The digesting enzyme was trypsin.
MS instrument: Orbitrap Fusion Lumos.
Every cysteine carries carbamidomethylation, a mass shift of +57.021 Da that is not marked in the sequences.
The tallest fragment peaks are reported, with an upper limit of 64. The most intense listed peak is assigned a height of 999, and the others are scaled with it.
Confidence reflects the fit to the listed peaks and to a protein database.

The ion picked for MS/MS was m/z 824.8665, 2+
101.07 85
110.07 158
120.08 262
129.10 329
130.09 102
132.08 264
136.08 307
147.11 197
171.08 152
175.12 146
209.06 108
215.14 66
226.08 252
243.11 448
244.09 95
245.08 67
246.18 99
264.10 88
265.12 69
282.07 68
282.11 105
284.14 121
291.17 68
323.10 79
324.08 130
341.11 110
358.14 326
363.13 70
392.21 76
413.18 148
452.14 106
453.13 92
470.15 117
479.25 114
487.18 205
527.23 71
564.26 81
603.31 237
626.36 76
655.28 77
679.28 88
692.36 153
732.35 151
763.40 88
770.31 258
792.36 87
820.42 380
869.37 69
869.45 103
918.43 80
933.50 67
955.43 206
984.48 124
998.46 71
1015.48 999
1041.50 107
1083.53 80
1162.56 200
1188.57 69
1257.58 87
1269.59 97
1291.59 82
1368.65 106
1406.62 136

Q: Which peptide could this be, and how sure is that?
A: NQDEFPWENQDVK
Probability: 0.99

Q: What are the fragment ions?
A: y1 at 147.11 | y2 at 246.18 | y5 at 603.31 | y6 at 732.35 | y7 at 918.43 | y8 at 1015.48 | y9 at 1162.56 | y10 at 1291.59 | y11 at 1406.62 | b2 at 243.11 | b3 at 358.14 | b4 at 487.18 | y1-18 at 129.10 | y1-17 at 130.09 | y8-17 at 998.46 | b2-17 at 226.08 | b3-17 at 341.11 | b4-17 at 470.15 | internal QD at 244.09 | internal DE at 245.08 | internal PW at 284.14 | internal PWE at 413.18 | internal PWEN at 527.23 | internal PWENQ at 655.28 | internal PWENQD at 770.31 | imm. Q at 101.07 | imm. F at 120.08

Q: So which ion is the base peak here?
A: The identity of the m/z 1015.48 peak is y8: the last 8 residues (PWENQDVK), charge 1+.